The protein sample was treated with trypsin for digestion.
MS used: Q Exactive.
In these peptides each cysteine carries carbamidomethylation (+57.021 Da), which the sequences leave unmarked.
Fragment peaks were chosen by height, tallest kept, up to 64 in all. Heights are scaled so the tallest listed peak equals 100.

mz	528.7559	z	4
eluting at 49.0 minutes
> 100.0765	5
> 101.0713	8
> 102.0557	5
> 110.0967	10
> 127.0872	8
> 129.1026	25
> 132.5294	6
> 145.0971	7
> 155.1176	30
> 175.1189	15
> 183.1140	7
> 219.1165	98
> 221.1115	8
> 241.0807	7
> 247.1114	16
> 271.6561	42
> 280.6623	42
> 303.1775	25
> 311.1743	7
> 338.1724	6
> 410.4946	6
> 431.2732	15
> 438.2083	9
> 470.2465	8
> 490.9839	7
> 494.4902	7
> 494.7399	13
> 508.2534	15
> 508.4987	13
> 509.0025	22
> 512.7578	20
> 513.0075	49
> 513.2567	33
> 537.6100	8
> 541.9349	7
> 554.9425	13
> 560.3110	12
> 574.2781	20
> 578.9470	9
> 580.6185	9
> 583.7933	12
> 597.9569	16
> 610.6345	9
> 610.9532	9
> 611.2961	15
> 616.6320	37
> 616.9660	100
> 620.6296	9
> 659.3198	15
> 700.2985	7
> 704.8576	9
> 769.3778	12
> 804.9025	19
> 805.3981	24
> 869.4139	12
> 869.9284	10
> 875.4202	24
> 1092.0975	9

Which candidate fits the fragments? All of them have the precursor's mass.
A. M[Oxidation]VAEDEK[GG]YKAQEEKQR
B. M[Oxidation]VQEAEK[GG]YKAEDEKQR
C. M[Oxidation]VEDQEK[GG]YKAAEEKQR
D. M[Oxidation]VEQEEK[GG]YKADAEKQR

The answer is B. Matching the b and y ions to the spectrum gives 6 for A, 16 for B, 6 for C and 7 for D.

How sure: 98%
Explained peaks: 101.0713 imm(Q) | 102.0557 imm(E) | 175.1189 y1 | 183.1140 b2-CH4SO | 219.1165 a2 | 247.1114 b2 | 271.6561 y4-H2O++ | 280.6623 y4++ | 303.1775 y2 | 338.1724 y5++ | 431.2732 y3 | 438.2083 y7++ | 470.2465 y10+++ | 512.7578 precursor-CH4SO++++ | 513.0075 precursor-CH4SO++++ isotope | 513.2567 y11+++ | 560.3110 y4 | 583.7933 y9++ | 704.8576 y10++ | 769.3778 y11++ | 804.9025 y12++ | 805.3981 y12++ isotope | 869.4139 y13++ | 875.4202 y7